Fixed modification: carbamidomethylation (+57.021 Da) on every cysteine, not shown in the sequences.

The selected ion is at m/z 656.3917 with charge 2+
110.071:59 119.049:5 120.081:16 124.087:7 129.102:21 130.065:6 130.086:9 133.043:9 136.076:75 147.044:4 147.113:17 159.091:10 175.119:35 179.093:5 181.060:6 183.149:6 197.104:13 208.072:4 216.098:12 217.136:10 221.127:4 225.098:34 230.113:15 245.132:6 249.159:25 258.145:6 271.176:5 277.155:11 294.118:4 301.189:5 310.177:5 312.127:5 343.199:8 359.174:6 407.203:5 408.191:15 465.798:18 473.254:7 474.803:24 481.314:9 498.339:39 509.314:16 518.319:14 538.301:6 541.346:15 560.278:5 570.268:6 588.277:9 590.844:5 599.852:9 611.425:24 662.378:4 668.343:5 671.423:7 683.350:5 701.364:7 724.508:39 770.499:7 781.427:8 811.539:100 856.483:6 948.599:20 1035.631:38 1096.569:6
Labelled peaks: [(175.12, "y1"), (498.34, "y4"), (611.43, "y5"), (724.51, "y6"), (811.54, "y7"), (948.60, "y8"), (474.80, "y8^2+"), (1035.63, "y9"), (518.32, "y9^2+"), (599.85, "y10^2+"), (277.16, "b2"), (588.28, "b5"), (701.36, "b6"), (271.18, "y2-NH3"), (481.31, "y4-NH3"), (465.80, "y8-H2O^2+"), (509.31, "y9-H2O^2+"), (590.84, "y10-H2O^2+"), (570.27, "b5-H2O"), (683.35, "b6-H2O"), (249.16, "a2"), (197.10, "int SH-CO"), (225.10, "int SH"), (110.07, "immonium H"), (136.08, "immonium Y")]
Peptide call: IYSHSLLPIIR
ID confidence: 0.99
PTMs: none
Molecular formula: C62H102N16O15
Monoisotopic mass: 1310.7711 Da
Precursor error: -1.7 ppm
Intensity explained: 67%
Bond coverage: 8 of 10

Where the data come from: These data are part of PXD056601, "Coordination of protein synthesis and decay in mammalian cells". The material is from Mus musculus. Digestion protease: trypsin. Recorded with HCD fragmentation (instrument: Orbitrap Exploris 480).